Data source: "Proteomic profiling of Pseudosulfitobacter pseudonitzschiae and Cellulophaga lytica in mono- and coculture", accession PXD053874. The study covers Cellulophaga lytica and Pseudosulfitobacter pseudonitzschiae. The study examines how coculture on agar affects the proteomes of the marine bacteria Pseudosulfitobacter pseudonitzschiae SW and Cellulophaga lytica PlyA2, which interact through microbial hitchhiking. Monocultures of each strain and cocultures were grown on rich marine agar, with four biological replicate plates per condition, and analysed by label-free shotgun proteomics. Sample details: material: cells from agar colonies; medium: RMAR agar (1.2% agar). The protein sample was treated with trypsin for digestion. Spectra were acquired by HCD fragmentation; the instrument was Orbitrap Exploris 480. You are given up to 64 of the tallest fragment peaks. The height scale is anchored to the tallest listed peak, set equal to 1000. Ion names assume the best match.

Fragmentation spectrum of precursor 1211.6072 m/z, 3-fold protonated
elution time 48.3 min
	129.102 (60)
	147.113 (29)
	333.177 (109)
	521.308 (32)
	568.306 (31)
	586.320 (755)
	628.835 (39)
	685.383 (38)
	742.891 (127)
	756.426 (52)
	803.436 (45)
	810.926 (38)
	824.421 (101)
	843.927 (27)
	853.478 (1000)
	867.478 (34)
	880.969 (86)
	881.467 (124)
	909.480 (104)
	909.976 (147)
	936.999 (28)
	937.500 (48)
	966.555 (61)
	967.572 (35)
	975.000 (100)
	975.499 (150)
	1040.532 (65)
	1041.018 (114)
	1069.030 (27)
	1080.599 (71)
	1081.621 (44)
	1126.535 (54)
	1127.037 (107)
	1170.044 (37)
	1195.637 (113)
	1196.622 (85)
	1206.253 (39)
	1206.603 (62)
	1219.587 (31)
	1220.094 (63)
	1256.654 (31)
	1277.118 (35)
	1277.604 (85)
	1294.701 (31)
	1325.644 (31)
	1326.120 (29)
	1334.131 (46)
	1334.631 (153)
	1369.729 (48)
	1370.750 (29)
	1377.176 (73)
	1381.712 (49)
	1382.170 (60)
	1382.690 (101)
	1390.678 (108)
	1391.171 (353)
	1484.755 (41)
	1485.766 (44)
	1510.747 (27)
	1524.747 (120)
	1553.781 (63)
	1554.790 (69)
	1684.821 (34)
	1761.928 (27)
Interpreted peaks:
y1	147.11
y3	333.18
y6	586.32
y8	756.43
y9	853.48
y10	966.56
y11	1080.60
y12	1195.64
y13	1294.70
y14	1381.71
y16	1553.78
y17	1684.82
b6	803.44
b10	1256.65
b10^2	628.84
b11	1369.73
b11^2	685.38
b12	1484.76
b12^2	742.89
b13^2	824.42
b14^2	880.97
b15^2	909.48
b16^2	975.00
b17^2	1040.53
b18^2	1069.03
b19^2	1126.54
b20^2	1170.04
b21^2	1219.59
b22^2	1277.12
b23^2	1334.13
b24^2	1390.68
y1-H2O	129.10
y6-H2O	568.31
b24-NH3^2	1382.17
internal PGLPGV	521.31
b14^2 isotope	881.47
b15^2 isotope	909.98
b16^2 isotope	975.50
b19^2 isotope	1127.04
b21^2 isotope	1220.09
b12 isotope	1485.77
y16 isotope	1554.79
Leading candidate: KFEIERPEQVIDYLGMMGDSVDNIPGLPGVGEK
Assignment confidence: 0.99
Modified residues: none; Formula: C160H254N40O52S2; Calculated monoisotopic mass: 3631.7902 Da; Precursor error: +2.6 ppm; Explained intensity: 74%; Backbone bonds with an ion: 20 of 32; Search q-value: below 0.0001; Species: Cellulophaga lytica; Residues whose order the peaks leave open: K1-R6, P7-V10, G26-L27, P28-V30, G31-E32